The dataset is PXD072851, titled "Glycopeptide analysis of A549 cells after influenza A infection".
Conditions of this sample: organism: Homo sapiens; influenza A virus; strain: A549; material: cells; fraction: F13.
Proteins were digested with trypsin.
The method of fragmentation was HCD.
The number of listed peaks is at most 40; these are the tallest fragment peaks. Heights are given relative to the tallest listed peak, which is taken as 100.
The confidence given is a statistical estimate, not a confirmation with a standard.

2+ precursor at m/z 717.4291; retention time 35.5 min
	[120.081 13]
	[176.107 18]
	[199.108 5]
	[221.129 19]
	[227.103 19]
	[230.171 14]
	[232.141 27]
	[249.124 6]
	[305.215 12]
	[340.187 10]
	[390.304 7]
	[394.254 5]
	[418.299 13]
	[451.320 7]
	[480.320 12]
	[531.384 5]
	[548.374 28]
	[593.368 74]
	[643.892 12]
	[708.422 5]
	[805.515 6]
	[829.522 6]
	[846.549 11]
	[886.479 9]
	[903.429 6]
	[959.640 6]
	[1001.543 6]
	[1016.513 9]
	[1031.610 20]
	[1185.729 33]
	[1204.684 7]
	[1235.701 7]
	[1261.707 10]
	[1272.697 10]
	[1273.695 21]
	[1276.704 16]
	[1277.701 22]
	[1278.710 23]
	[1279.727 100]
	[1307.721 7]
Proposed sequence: FTPEIAARPK(tmtpro)
Probability correct: 0.99
Chemical formula: C60[13C]7H109N15[15N]2O17
Explained intensity: 41%
Cleavages seen: 6 of 9
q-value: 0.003
Source protein: Hemagglutinin (HA, A0A8E4D5S8)
Residues: 228-237
Taxon: Influenza A
Observed mass: 1432.844 Da
Order not fixed by the main ion series: P3-E4, A6-R8
Marked peaks: immonium F (120.08); a2 (221.13); b2 (249.12); tag ion (305.22); int(PEI) (340.19); y1 (451.32); y6++ (480.32); y2 (548.37); y8++ (593.37); y9++ (643.89); p-H2O++ (708.42); y5-NH3 (829.52); y5 (846.55); b8 (886.48); y6 (959.64); y8 (1185.73)